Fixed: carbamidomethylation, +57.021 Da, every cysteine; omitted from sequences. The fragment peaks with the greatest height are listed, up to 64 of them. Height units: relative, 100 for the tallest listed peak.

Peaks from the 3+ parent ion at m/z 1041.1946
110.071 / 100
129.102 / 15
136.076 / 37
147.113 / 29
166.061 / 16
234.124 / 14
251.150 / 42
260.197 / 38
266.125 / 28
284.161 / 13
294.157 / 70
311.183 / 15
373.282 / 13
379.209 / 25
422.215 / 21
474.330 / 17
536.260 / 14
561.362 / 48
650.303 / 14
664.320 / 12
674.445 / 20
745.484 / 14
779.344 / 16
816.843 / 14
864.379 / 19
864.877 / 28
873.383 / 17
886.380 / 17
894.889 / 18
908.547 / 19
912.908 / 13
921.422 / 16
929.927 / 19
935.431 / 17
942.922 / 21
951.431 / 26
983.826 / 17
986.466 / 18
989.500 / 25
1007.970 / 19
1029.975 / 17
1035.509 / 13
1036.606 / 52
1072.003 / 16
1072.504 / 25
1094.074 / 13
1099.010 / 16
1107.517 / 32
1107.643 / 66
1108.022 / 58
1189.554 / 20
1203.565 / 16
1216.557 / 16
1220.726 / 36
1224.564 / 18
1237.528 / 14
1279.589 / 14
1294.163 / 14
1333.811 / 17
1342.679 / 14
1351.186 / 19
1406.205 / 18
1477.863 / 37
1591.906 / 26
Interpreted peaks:
| m/z | ion |
|---|---|
| 147.113 | y1+ |
| 260.197 | y2+ |
| 373.282 | y3+ |
| 474.330 | y4+ |
| 561.362 | y5+ |
| 674.445 | y6+ |
| 745.484 | y7+ |
| 908.547 | y8+ |
| 1036.606 | y10+ |
| 1107.643 | y11+ |
| 1220.726 | y12+ |
| 1333.811 | y13+ |
| 1477.863 | y15+ |
| 1591.906 | y16+ |
| 1094.074 | y21++ |
| 1294.163 | y25++ |
| 1351.186 | y26++ |
| 989.500 | y28+++ |
| 935.431 | b8+ |
| 894.889 | b16++ |
| 951.431 | b17++ |
| 1007.970 | b18++ |
| 1072.003 | b20++ |
| 1107.517 | b21++ |
| 1224.564 | b23++ |
| 129.102 | y1-H2O+ |
| 1342.679 | y26-NH3++ |
| 1406.205 | y27-H2O++ |
| 886.380 | b16-NH3++ |
| 942.922 | b17-NH3++ |
| 1099.010 | b21-NH3++ |
| 1035.509 | parent-NH3+++ |
| 266.125 | int(HQ) |
| 110.071 | H immonium |
| 136.076 | Y immonium |
| 1072.504 | b20++ isotope |
| 1108.022 | b21++ isotope |
Peptide candidates:
1. [Acetyl]-IHQNN[Deamidated]GLDTENNHNGSLLAGAYAISTLIK, leaning
2. [Acetyl]-IHQ[Deamidated]NNGLDTENNHNGSLLAGAYAISTLIK, doubtful
3. [Acetyl]-IHQN[Deamidated]NGLDTENNHNGSLLAGAYAISTLIK, doubtful
Positional isomers that this scan does not fully resolve.
Neutral mass: 3120.562 Da

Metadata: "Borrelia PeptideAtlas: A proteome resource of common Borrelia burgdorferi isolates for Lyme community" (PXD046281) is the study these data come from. Sample from Borreliella burgdorferi. Recorded for this sample: run type: fraction series; strain: B31-5A4; extract: total proteome, high pH reversed-phase fractionation; fraction: fraction 10.